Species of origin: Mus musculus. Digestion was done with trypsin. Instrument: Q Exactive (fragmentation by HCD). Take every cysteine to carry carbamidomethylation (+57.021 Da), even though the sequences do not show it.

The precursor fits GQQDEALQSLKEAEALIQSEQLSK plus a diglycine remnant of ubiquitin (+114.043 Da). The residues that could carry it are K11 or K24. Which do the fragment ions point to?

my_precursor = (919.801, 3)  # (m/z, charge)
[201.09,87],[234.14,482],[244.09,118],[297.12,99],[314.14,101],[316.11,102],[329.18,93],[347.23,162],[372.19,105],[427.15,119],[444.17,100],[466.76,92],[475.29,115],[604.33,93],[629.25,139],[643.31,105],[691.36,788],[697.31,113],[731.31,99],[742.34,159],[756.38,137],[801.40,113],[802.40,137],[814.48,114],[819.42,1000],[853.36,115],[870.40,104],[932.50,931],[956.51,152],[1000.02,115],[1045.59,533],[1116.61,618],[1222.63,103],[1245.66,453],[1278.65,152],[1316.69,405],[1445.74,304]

K11 fits y6 at 691.36, y7 at 819.42 and y8 at 932.50; the alternative, K24, fails to. The site is K11, that is, GQQDEALQSLK[+114.0429]EAEALIQSEQLSK.

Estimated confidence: 99%
Peak labels: 201.09 EA internal, 234.14 y2, 244.09 QD internal, 297.12 b3-NH3, 314.14 b3, 316.11 DEA internal, 329.18 LQS internal, 347.23 y3, 372.19 K[+114.0429]E internal, 444.17 QDEA internal, 466.76 y8²⁺, 475.29 y4, 604.33 y5, 629.25 b6, 691.36 y6, 742.34 b7, 801.40 y7-H2O, 802.40 y7-NH3, 819.42 y7, 853.36 b8-NH3, 870.40 b8, 932.50 y8, 1000.02 y17-NH3²⁺, 1045.59 y9, 1116.61 y10, 1222.63 y21²⁺, 1245.66 y11, 1316.69 y12, 1445.74 y13